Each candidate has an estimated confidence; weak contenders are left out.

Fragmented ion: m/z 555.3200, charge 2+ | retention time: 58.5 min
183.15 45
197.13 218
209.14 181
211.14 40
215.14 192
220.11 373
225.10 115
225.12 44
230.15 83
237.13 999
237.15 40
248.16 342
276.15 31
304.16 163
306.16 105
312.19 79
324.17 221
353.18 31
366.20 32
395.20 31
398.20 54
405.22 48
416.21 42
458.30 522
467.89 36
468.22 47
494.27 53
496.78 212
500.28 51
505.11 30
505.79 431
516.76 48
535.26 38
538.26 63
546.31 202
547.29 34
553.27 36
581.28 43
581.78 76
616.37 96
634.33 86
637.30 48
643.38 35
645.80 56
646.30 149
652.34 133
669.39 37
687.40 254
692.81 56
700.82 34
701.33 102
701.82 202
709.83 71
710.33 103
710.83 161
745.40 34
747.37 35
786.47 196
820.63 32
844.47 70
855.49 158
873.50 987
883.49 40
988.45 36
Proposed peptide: VHSVAGTPITK (99%)
Precursor error: +1.3 ppm | Backbone bonds with an ion: 7 of 10 | Protein match: 3-isopropylmalate dehydratase, large subunit, putative (CT0614, Q8KER8) | Location: 289-299 | Stretches of unproven order: G6-T7, P8-I9, T10-K11
Identified fragments:
183.15,internal-PI-CO
197.13,internal-IT-H2O
209.14,a2
211.14,internal-PI
215.14,internal-IT
225.10,internal-HS
230.15,y2-H2O
237.13,b2
248.16,y2
306.16,b3-H2O
312.19,internal-TPI
324.17,b3
366.20,b8-H2O 2+
395.20,internal-HSVA
405.22,b4-H2O
458.30,y4
494.27,b5
496.78,y10-H2O 2+
505.79,y10 2+
546.31,precursor-H2O 2+
616.37,y6
634.33,b7-H2O
652.34,b7
669.39,y7-H2O
687.40,y7
786.47,y8
844.47,b9-H2O
855.49,y9-H2O
873.50,y9

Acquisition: Taxon: Chlorobaculum tepidum TLS. Sample conditions: material: whole cell lysate; time: 20 hours post incubation. For digestion, trypsin was used. MS/MS fragmentation: HCD.